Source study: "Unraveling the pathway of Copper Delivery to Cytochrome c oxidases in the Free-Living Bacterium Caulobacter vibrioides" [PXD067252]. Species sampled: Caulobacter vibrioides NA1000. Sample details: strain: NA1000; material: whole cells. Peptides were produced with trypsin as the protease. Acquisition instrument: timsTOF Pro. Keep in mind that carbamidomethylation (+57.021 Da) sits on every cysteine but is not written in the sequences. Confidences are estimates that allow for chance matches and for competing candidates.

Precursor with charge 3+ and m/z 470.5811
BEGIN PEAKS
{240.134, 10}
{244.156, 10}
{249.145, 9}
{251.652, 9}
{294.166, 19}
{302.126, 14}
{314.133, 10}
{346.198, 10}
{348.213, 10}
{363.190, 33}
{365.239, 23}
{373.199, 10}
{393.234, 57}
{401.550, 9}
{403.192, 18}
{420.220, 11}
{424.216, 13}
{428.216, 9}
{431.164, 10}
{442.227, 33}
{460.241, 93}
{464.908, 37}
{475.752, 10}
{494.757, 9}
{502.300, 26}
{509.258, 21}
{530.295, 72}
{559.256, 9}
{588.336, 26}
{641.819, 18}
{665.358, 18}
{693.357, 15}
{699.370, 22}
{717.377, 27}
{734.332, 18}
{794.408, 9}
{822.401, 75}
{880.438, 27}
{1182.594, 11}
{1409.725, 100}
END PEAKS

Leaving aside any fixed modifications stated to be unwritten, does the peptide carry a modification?
No.

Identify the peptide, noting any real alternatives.
- RHVHYEKPSEK, 0.99

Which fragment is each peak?
y3 (363.190), y4 (460.241), y5 (588.336), y6 (717.377), y7 (880.438), y8++ (509.258), b2 (294.166), b3 (393.234), b4 (530.295), b5 (693.357), b6 (822.401), b7++ (475.752), y4-H2O (442.227), y6-H2O (699.370), b6-NH3++ (403.192), a3 (365.239), a4 (502.300), a6 (794.408), parent-NH3+++ (464.908), parent (1409.725), PSE internal (314.133)

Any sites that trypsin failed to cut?
The enzyme failed to cut after R1, giving a count of 1.

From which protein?
Small ribosomal subunit protein bS21 (rpsU, Q9A3A7), residues 43 to 53.

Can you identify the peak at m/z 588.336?
m/z 588.336: y5, the last 5 residues (KPSEK), charge 1+.